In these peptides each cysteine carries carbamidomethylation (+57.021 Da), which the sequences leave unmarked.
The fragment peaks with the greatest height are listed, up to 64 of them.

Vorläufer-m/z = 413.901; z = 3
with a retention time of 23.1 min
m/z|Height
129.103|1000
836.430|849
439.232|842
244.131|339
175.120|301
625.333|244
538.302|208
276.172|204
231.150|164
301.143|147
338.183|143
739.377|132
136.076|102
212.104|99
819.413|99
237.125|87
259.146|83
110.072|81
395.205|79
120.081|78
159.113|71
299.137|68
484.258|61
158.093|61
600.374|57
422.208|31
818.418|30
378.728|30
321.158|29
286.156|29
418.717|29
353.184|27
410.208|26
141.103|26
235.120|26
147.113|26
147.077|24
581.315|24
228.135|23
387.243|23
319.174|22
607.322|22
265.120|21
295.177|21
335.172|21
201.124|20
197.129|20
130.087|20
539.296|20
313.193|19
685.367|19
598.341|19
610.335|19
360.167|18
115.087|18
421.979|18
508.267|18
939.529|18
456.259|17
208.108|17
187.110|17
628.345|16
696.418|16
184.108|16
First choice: KFKPNSVTYR - very strong, 99%
Modified residues: none
Calculated mass: 1238.6772 Da
Matched intensity: 60%
Bond coverage: 8 of 9
Protein: ATP-dependent RNA helicase DHX30 (DHX30, Q7L2E3)
Protein positions: 1040-1049
Species: Homo sapiens
Precursor neutral mass: 1238.681 Da
Residues whose order the peaks leave open: K1-F2
Peaks accounted for: F immonium = 120.081; Y immonium = 136.076; y1-NH3 = 158.093; int. SV-CO = 159.113; y1 = 175.120; int. PN-CO = 184.108; int. SV = 187.110; int. VT = 201.124; int. PN = 212.104; int. TY-CO = 237.125; b2-NH3 = 259.146; int. TY = 265.120; b2 = 276.172; int. PNS = 299.137; y2-NH3 = 321.158; y2 = 338.183; b3-NH3 = 387.243; y7-NH3^2+ = 410.208; y7^2+ = 418.717; y3-NH3 = 422.208; y3 = 439.232; y4 = 538.302; b5-NH3 = 598.341; y5-H2O = 607.322; y5 = 625.333; b6-NH3 = 685.367; y6 = 739.377; y7-H2O = 818.418; y7 = 836.430

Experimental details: Organism of origin: Homo sapiens. The fragments were produced by HCD.